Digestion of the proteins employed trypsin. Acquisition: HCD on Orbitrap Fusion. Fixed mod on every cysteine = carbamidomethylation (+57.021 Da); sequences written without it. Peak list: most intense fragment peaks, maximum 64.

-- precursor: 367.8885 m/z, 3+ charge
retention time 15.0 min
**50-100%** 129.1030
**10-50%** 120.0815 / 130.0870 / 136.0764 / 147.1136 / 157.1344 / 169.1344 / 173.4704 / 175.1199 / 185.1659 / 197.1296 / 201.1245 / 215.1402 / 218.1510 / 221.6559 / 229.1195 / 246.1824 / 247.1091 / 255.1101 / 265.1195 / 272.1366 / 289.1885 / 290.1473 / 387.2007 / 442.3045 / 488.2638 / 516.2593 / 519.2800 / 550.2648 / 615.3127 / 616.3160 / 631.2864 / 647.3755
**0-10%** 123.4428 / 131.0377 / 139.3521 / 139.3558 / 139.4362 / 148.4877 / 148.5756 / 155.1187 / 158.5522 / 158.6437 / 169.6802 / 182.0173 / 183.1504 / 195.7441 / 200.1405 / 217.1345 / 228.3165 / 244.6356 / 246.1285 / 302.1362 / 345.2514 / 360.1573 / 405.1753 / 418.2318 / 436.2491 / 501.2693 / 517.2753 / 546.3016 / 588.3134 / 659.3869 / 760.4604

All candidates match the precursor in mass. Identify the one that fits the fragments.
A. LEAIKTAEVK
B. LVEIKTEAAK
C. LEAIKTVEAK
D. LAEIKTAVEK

Candidate B, LVEIKTEAAK. b and y ions matched: 2 for A, 7 for B, 2 for C and 1 for D.

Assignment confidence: near certain
Fragment assignments: 129.1030 [y1-H2O], 130.0870 [y1-NH3], 147.1136 [y1], 185.1659 [a2], 200.1405 [y2-H2O], 201.1245 [y2-NH3], 218.1510 [y2], 289.1885 [y3], 302.1362 [internal TEA], 418.2318 [y4], 436.2491 [y8-H2O++], 501.2693 [y5-H2O], 519.2800 [y5], 647.3755 [y6], 760.4604 [y7]